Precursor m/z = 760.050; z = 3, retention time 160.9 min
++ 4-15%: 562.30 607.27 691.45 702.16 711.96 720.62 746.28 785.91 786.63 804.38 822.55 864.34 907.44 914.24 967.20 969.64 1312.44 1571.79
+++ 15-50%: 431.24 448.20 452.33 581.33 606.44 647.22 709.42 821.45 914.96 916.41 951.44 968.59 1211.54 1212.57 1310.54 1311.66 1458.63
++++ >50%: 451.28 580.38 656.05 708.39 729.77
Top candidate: QAFTPSSTMMEVFLQEK(+304.21)
Probability correct: 99%
Lower-ranked matches: none
Elemental formula: C95[13C]7H161N21[15N]2O31S2
Intensity explained: 80%
Source protein: Ubiquitin-associated protein 2-like (UBAP2L, Q14157)
Position in protein: 422-438
Taxon: Homo sapiens
Stretches of unproven order: Q1-T4, P5-T8, M10-E11
Explained peaks: 451.28: y1; 580.38: y2; 656.05: b12++; 729.77: y9++ or b13++; 708.39: y3; 916.41: y13++; 452.33: y1 iso1; 1310.54: b12; 1311.66: b12 iso1; 709.42: y3 iso1; 581.33: y2 iso1; 606.44: b11++; 448.20: b4; 821.45: y4; 951.44: b9; 431.24: b4-NH3; 647.22: b12-H2O++ or b12-NH3++; 968.59: y5; 1458.63: y9; 1211.54: b11; 914.24: b16++; 562.30: y2-H2O; 804.38: y4-NH3; 969.64: y5 iso1; 822.55: y4 iso1; 785.91: b14++

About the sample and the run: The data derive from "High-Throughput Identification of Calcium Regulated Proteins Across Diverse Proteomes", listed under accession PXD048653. Taxonomy: Homo sapiens. HEK293T lysate mixed with EGTA, CaCl2, MgCl2 or both, heated 42-62 °C, soluble fraction collected; reduced, alkylated, SP3 cleanup, LysC/trypsin digestion, TMTpro labelling, fractionation; Orbitrap Eclipse LC-MS/MS. Sample details: strain: HEK293T; material: cell lysate, soluble fraction after heating; treatment: thermal gradient 42-62 °C (PISA); fraction: 3. Cleavage enzyme: trypsin. How were the spectra acquired? On Orbitrap Eclipse, using CID. Fragments were measured at unit resolution, so match them within 0.5 m/z.